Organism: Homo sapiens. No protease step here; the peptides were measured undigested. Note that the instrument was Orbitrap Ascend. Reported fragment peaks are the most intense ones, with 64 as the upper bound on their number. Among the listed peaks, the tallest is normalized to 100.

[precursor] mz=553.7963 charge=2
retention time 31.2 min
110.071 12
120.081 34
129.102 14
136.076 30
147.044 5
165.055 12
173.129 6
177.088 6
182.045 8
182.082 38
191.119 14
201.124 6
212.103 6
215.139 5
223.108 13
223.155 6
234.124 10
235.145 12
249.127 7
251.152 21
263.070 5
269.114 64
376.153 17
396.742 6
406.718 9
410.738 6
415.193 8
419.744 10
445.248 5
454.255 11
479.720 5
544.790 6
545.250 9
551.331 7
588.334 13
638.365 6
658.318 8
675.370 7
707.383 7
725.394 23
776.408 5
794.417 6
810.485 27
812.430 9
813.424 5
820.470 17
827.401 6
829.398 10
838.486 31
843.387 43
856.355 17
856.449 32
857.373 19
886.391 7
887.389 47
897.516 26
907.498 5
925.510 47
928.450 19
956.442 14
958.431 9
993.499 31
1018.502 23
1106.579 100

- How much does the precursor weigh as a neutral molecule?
  The calculation (m/z − 1.00728) × 2 returns 1105.578 Da.

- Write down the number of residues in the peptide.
  Its length is 10 residues.

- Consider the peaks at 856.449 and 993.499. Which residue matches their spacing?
  A difference of 137.050 is observed; it matches histidine (H), residue mass 137.059.

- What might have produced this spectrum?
  IHKTASSLSY
Probability correct: 99%

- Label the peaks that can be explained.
  Imm-H = 110.07; Imm-Y = 136.08; y1 = 182.08; a2 = 223.16; b2 = 251.15; y2 = 269.11; b8-H2O++ = 410.74; b8++ = 419.74; b9-H2O++ = 454.26; prec-H2O++ = 544.79; b5 = 551.33; b6 = 638.37; b7-H2O = 707.38; b7 = 725.39; a8 = 810.49; b8-H2O = 820.47; b8 = 838.49; y8 = 856.45; a9 = 897.52; b9-H2O = 907.50; b9 = 925.51; y9 = 993.50; prec = 1106.58

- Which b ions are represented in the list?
  b2, b5, b6, b7, b8 and b9.

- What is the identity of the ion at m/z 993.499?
  m/z 993.499 is labelled y9, which refers to the last 9 residues (HKTASSLSY), charge 1+.

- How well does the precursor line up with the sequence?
  Taking 553.7957 as the calculated m/z, the error equals +1.1 ppm.

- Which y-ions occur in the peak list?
  y1, y2, y8 and y9.